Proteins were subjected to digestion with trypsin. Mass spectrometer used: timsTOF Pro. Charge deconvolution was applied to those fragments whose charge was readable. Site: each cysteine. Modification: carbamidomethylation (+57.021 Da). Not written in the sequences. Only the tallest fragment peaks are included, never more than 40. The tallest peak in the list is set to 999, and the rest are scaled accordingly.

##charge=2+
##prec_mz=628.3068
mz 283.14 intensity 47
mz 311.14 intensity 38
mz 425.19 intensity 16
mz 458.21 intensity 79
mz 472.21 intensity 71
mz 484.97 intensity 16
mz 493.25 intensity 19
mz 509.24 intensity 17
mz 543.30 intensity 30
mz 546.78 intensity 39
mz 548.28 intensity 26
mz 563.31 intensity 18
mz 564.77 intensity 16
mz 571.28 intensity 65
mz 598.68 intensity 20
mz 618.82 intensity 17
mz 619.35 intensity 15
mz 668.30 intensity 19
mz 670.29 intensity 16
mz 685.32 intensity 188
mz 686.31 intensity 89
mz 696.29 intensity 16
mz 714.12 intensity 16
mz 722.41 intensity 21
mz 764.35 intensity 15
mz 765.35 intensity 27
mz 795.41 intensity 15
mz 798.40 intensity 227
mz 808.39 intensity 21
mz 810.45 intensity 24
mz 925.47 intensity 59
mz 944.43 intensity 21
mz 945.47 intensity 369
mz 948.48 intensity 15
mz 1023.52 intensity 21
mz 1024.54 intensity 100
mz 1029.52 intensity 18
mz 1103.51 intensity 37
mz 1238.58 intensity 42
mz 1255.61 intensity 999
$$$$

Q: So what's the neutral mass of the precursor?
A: (m/z − 1.00728) × 2 = 1254.599 Da.

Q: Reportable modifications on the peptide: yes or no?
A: None.

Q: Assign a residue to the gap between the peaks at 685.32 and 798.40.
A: It works out to 113.08, which fits leucine or isoleucine (L/I) (residue mass 113.08).

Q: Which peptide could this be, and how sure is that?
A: YFFINVCHR
Match probability: 0.99

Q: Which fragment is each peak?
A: 472.21 (y3), 571.28 (y4), 685.32 (y5), 798.40 (y6), 945.47 (y7), 546.78 (y8^2+), 311.14 (b2), 458.21 (b3), 944.43 (b7), 283.14 (a2), 1255.61 (precursor)

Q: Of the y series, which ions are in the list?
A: y3, y4, y5, y6, y7 and y8.

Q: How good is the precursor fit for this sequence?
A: That is an error of +1.8 ppm, since the calculated m/z is 628.3057.

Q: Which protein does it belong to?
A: Cation-independent mannose-6-phosphate receptor (Igf2r, Q07113), residues 507 to 515.